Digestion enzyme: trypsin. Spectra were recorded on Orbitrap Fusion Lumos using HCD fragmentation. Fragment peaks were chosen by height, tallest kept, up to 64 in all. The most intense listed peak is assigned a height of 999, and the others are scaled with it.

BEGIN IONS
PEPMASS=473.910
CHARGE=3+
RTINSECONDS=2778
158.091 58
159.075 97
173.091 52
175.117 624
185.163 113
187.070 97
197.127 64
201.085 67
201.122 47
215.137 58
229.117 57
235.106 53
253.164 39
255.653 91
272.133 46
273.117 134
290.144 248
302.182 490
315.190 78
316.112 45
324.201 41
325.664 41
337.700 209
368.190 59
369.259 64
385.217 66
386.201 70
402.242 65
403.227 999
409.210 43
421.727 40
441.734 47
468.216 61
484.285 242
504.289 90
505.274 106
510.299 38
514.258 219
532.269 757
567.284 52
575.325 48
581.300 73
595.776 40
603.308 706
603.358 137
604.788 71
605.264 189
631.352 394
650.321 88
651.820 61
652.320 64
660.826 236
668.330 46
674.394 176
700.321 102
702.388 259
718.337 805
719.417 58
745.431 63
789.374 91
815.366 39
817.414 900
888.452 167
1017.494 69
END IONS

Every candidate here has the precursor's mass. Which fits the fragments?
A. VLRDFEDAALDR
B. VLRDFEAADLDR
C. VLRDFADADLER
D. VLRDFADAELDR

VLRDFADAELDR (D). b and y ions matched: 9 for A, 9 for B, 13 for C and 16 for D.

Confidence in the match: 0.99
Ion assignments: 175.117 is y1, 290.144 is y2, 403.227 is y3, 532.269 is y4, 603.308 is y5, 718.337 is y6, 789.374 is y7, 660.826 is y11++, 369.259 is b3, 484.285 is b4, 631.352 is b5, 702.388 is b6, 817.414 is b7, 409.210 is b7++, 888.452 is b8, 1017.494 is b9, 158.091 is y1-NH3, 272.133 is y2-H2O, 273.117 is y2-NH3, 385.217 is y3-H2O, 386.201 is y3-NH3, 514.258 is y4-H2O, 700.321 is y6-H2O, 595.776 is y10-NH3++, 651.820 is y11-H2O++, 185.163 is a2, 603.358 is a5, 674.394 is a6, 159.075 is internal AD-CO, 173.091 is internal AE-CO, 187.070 is internal AD, 201.085 is internal AE, 201.122 is internal LD-CO, 229.117 is internal LD, 316.112 is internal DAE, 652.320 is y11-H2O++ 13C